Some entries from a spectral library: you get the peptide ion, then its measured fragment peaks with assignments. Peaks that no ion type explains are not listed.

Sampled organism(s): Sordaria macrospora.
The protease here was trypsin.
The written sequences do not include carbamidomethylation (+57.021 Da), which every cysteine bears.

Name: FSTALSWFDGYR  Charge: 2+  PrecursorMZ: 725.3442
1. 120.0812=42.0 imm(F)
2. 136.0758=11.7 imm(Y)
3. 145.0974=4.6 internal-TA-CO
4. 155.0816=2.5 internal-TA-H2O
5. 158.0920=2.8 y1-NH3
6. 173.0916=8.4 internal-TA
7. 175.1192=8.0 y1
8. 185.1291=2.4 internal-AL
9. 201.1238=5.3 internal-LS
10. 207.1128=12.2 a2
11. 217.0977=5.8 b2-H2O
12. 235.1075=8.3 b2
13. 242.1138=6.4 internal-STA-H2O
14. 260.1236=4.1 internal-STA
15. 268.1672=6.2 internal-TAL-H2O
16. 274.1197=3.2 internal-SW
17. 286.1761=1.5 internal-TAL
18. 318.1441=21.0 b3-H2O
19. 389.1804=11.1 b4-H2O
20. 395.2040=39.8 y3
21. 407.1919=2.3 b4
22. 510.2313=6.8 y4
23. 640.2704=2.0 y5-NH3
24. 657.2978=21.6 y5
25. 843.3790=33.0 y6
26. 912.4025=2.7 y7-H2O
27. 930.4108=100.0 y7
28. 1043.4990=41.0 y8
29. 1114.5391=24.6 y9
30. 1215.5793=14.5 y10
31. 1302.6116=4.4 y11
Certainty: 0.99

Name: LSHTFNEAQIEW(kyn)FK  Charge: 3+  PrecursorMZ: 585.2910
1. 129.1023=33.6 y1-H2O
2. 130.0862=15.0 y1-NH3
3. 147.1127=29.1 y1
4. 159.0914=7.9 imm(W)
5. 200.1024=13.1 internal-AQ
6. 225.0986=6.2 internal-SH
7. 225.1217=6.0 internal-IE-H2O
8. 239.1136=7.3 internal-HT
9. 243.1344=15.3 internal-IE
10. 294.1801=49.2 y2
11. 302.1131=17.4 internal-EW(kyn)-H2O
12. 320.1229=14.6 internal-EW(kyn)
13. 338.1849=6.1 b3
14. 415.1993=16.1 b7^2
15. 418.7161=11.7 y6-H2O^2
16. 421.2179=8.7 b4-H2O
17. 439.2289=15.6 b4
18. 467.2337=27.0 y3-NH3
19. 484.2600=26.8 y3
20. 568.2865=16.0 b5-H2O
21. 595.2899=25.6 y4-H2O
22. 613.2972=76.2 y4
23. 682.3262=16.5 b6-H2O
24. 683.3121=6.1 b6-NH3
25. 700.3376=35.3 b6
26. 726.3814=100.0 y5
27. 811.3724=21.2 b7-H2O
28. 812.3590=8.6 b7-NH3
29. 829.3835=72.6 b7
30. 836.4233=23.0 y6-H2O
31. 837.4172=74.1 y6-NH3
32. 854.4414=58.3 y6
33. 882.4044=9.2 b8-H2O
34. 883.3950=5.3 b8-NH3
35. 900.4224=27.9 b8
36. 925.4828=27.1 y7
37. 1028.4811=21.4 b9
Certainty: 0.90

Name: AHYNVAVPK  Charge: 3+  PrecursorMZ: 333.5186
1. 70.0654=19.0 imm(P)
2. 72.0812=96.2 imm(V)
3. 84.0812=19.0 imm(K-NH3)
4. 87.0556=2.5 imm(N)
5. 101.1073=4.6 imm(K)
6. 110.0714=4.8 imm(H)
7. 129.1021=26.2 y1-H2O
8. 130.0859=13.3 y1-NH3
9. 136.0755=3.0 imm(Y)
10. 147.1126=25.3 y1
11. 169.1326=2.5 internal-VP-CO
12. 181.1077=1.8 a2
13. 197.1285=4.9 internal-VP
14. 209.1028=37.9 b2
15. 214.1184=1.2 internal-NV
16. 226.1548=16.5 y2-H2O
17. 244.1651=100.0 y2
18. 343.2319=20.0 y3
19. 354.1575=1.6 b3-H2O
20. 372.1664=23.0 b3
21. 414.2711=10.2 y4
22. 415.1684=2.4 internal-HYN
23. 458.2130=5.3 a4
24. 486.2083=37.3 b4
25. 585.2789=17.3 b5
Certainty: 0.99

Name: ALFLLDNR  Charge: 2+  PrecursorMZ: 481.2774
1. 86.0969=60.1 imm(L/I)
2. 120.0809=91.7 imm(F)
3. 157.1337=100.0 a2
4. 158.0924=1.2 y1-NH3
5. 175.1190=8.0 y1
6. 185.1283=55.2 b2
7. 227.1755=1.1 internal-LL
8. 233.1646=47.5 internal-LF-CO
9. 261.1596=20.1 internal-LF
10. 272.1347=9.4 y2-NH3
11. 289.1615=81.3 y2
12. 332.1958=22.7 b3
13. 374.2413=3.0 internal-LFL
14. 387.1598=3.5 y3-NH3
15. 404.1888=21.5 y3
16. 417.2851=1.5 a4
17. 445.2804=2.3 b4
18. 500.2447=3.1 y4-NH3
19. 517.2727=80.8 y4
20. 613.3309=1.7 y5-NH3
21. 630.3567=65.8 y5
22. 760.3937=2.0 y6-NH3
23. 777.4209=73.2 y6
Certainty: 0.99